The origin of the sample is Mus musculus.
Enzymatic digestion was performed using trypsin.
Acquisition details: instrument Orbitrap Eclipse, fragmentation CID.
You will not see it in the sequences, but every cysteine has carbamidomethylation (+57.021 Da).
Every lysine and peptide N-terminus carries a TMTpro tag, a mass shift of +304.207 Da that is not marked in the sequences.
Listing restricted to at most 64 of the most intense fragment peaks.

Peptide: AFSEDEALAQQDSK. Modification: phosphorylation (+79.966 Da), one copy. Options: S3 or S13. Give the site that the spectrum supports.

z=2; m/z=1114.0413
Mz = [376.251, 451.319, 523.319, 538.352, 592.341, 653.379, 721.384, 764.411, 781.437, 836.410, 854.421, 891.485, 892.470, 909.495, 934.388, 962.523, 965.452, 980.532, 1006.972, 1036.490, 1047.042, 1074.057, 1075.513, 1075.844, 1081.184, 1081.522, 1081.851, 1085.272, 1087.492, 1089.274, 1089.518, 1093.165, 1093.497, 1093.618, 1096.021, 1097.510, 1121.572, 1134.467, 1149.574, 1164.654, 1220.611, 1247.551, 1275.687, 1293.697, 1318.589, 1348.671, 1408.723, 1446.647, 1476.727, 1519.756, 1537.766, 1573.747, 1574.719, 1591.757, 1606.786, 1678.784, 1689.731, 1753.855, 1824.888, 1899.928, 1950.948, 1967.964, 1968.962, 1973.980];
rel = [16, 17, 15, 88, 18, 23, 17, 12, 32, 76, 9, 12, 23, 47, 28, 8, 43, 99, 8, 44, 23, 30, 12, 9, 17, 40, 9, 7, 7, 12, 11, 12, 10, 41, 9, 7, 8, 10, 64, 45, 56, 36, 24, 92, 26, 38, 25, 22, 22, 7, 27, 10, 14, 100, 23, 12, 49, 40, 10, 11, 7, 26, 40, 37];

S3 is the site: AFS[+79.9663]EDEALAQQDSK. It is S3, and not S13, that fits y2 at 538.352, y6 at 980.532 and y9 at 1293.697.

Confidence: 0.99
Explained peaks:
- b12-H3PO4, 1591.757
- y6, 980.532
- y9, 1293.697
- y2, 538.352
- b5-H3PO4, 836.410
- b8-H3PO4, 1149.574
- b9-H3PO4, 1220.611
- b12, 1689.731
- y5, 909.495
- y8, 1164.654
- b7-H3PO4, 1036.490
- b6-H3PO4, 965.452
- y7, 1093.618
- y13-H3PO4, 1753.855
- b10-H3PO4, 1348.671
- b8, 1247.551
- y4, 781.437
- b5, 934.388
- y11, 1537.766
- b9, 1318.589
- y10, 1408.723
- y9-H2O, 1275.687
- y3, 653.379
- y5-NH3, 892.470
- y12-H3PO4, 1606.786
- b10, 1446.647
- b11-H3PO4, 1476.727
- b3-H3PO4, 592.341
- b4-H3PO4, 721.384
- y1, 451.319
- b1, 376.251
- b2, 523.319
- b11, 1574.719
- b13-H3PO4, 1678.784
- y4-NH3, 764.411
- y5-H2O, 891.485
- b7, 1134.467
- y6-H2O, 962.523
- y11-H2O, 1519.756